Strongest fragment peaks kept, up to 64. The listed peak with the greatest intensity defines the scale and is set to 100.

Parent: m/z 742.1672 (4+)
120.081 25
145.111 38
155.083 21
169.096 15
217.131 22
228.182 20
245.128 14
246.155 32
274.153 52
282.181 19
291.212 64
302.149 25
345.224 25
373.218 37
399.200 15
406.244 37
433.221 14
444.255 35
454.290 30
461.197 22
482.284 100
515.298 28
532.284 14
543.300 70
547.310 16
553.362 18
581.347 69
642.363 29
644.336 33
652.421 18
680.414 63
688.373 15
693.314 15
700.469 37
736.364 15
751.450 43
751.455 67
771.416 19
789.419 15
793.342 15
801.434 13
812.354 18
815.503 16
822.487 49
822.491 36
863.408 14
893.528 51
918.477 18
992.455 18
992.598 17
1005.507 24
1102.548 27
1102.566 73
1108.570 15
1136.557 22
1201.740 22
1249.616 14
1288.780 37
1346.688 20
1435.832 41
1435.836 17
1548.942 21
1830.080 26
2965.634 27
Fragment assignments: Imm-F (120.081), a1 (246.155), b1 (274.153), internal PAL (282.181), a2 (345.224), b2 (373.218), b3 (444.255), b4 (515.298), internal GK[iTRAQ4plex]DS (532.284), b5 (644.336), y6 (700.469), b6 (793.342), y7 (815.503), y14-H2O++ (822.491), a8 (1108.570), b8 (1136.557), y10 (1201.740), y11 (1288.780), y12 (1435.836), y13 (1548.942), y16 (1830.080)
Suggested sequence: [iTRAQ4plex]-EVAAEC[Methylthio]AK[iTRAQ4plex]PALLFSGGK[iTRAQ4plex]DSLVLLR
Posterior probability: 99%
Other candidates: none in contention
Modified residues: an iTRAQ 4-plex tag on the N-terminus, methylthio (MMTS) blocking on C6, an iTRAQ 4-plex tag on K8 and an iTRAQ 4-plex tag on K17; Monoisotopic mass: 2964.6506 Da; Error: -3.7 ppm; Share of listed intensity explained: 30%; Cleavages seen: 13 of 23; Organism: Acidithiobacillus ferrooxidans

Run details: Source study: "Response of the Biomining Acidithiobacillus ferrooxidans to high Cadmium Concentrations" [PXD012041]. The sample was prepared from Acidithiobacillus ferrooxidans ATCC 53993. The sample: strain: ATCC 53993; material: cells; itraq mix: control (114), adapted to 100 mM CdSO4 (115), 60 min shock in 75 mM CdSO4 (116). Proteolysis: trypsin. Data acquired on TripleTOF 5600.